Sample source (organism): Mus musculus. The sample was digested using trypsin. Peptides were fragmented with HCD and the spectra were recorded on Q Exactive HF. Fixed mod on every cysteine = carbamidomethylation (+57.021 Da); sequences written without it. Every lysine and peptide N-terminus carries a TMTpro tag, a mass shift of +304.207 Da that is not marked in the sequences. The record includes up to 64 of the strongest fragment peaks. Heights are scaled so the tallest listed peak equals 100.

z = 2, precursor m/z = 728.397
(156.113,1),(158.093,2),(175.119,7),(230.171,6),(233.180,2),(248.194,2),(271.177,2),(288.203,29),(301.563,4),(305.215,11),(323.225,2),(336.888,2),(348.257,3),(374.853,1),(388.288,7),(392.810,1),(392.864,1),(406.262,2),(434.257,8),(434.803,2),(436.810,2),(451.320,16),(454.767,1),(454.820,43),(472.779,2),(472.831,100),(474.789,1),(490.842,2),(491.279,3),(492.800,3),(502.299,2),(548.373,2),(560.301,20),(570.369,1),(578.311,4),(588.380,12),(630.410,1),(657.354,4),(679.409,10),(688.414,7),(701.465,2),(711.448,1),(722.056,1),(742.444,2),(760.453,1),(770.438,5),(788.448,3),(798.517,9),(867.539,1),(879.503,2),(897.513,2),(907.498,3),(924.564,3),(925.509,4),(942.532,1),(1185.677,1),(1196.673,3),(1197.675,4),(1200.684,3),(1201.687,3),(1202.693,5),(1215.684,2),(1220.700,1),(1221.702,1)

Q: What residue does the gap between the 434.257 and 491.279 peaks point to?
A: Here the gap is 57.022, a match for glycine (G) with its residue mass of 57.021.

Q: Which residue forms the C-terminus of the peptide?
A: K (lysine).

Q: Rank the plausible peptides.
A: EGS[Phospho]PLHK (99%)

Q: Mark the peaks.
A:
ion	m/z
b3-H3PO4	560.30
y1	451.32
y2	588.38
tag ion	305.22
precursor-H3PO4++	679.41
y4	798.52
b1	434.26
b5-H3PO4	770.44
b4-H3PO4	657.35
b2	491.28
b6-H3PO4	907.50
y6-H3PO4	924.56
a1	406.26
y3	701.47
y2-H2O	570.37
y5-H3PO4	867.54

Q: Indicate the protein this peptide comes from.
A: CAP-Gly domain-containing linker protein 2 (Clip2, Q9Z0H8), residues 41 to 47; the same sequence is also encoded elsewhere (other genes: 1).

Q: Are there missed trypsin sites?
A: No site was missed.

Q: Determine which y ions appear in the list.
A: y1, y2, y3 and y4.

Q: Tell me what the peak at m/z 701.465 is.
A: m/z 701.465 is labelled y3, which refers to the last 3 residues (LHK), charge 1+.